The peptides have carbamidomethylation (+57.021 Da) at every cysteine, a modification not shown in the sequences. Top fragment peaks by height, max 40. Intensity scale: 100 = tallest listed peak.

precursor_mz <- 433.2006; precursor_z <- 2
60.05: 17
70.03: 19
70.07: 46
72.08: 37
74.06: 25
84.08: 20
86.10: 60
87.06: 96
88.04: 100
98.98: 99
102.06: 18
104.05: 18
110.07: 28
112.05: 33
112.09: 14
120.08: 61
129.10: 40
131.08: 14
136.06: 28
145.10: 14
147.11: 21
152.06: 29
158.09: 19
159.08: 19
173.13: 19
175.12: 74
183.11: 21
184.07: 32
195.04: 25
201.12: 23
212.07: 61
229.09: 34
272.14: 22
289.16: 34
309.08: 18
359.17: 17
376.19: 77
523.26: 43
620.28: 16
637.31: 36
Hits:
1. NNNFSNR (prob. 0.99)
Elemental formula: C34H52N14O13
Mass error: +3.3 ppm
Bonds covered: 5 of 6
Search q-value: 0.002
Order not shown by the fragments: none
Ions assigned:
60.05 imm. S
87.06 a1
112.09 imm. R-NH3
120.08 imm. F
158.09 y1-NH3
175.12 y1
212.07 b2-NH3
229.09 b2
272.14 y2-NH3
289.16 y2
359.17 y3-NH3
376.19 y3
523.26 y4
620.28 y5-NH3
637.31 y5

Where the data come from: Conditions of this sample: organism: Montipora capitata; material: coral tissue and skeletal matrix. enzyme=trypsin. Setup: Q Exactive, HCD.